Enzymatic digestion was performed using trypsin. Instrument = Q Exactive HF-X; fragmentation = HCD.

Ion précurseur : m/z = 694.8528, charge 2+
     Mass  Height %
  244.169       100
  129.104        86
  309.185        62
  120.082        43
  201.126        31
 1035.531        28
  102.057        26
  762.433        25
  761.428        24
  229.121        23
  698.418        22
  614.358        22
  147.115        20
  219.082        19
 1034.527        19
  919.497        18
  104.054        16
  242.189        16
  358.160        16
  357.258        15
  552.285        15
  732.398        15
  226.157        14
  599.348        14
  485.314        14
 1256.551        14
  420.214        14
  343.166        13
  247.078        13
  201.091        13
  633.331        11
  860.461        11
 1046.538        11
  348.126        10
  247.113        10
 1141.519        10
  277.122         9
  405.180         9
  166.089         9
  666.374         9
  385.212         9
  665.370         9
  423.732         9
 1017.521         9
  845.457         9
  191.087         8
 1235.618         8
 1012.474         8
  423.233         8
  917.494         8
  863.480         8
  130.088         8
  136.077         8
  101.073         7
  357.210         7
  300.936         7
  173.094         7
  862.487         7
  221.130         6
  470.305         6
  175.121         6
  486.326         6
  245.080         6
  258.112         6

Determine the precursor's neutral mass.
Neutral mass: 1387.691 Da; formula: (m/z − 1.00728) × 2.

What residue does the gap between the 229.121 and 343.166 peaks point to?
Peak-to-peak difference 114.045; matches asparagine (N), residue mass 114.043.

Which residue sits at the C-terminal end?
Lysine, K.

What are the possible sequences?
EVNWQVNVN(deam)GTK
Confidence: very likely
Other possibilities: n/a

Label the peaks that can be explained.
{"y1": 147.115, "y4": 420.214, "y6": 633.331, "y7": 732.398, "y8": 860.461, "y9": 1046.538, "b2": 229.121, "b3": 343.166, "y1-H2O": 129.104, "y1-NH3": 130.088, "a1": 102.057, "a2": 201.126, "imm(Q)": 101.073}

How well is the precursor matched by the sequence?
The deviation from the calculated m/z of 694.8439 is +12.8 ppm.

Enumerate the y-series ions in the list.
y1, y4, y6, y7, y8 and y9.

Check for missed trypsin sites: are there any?
None were missed.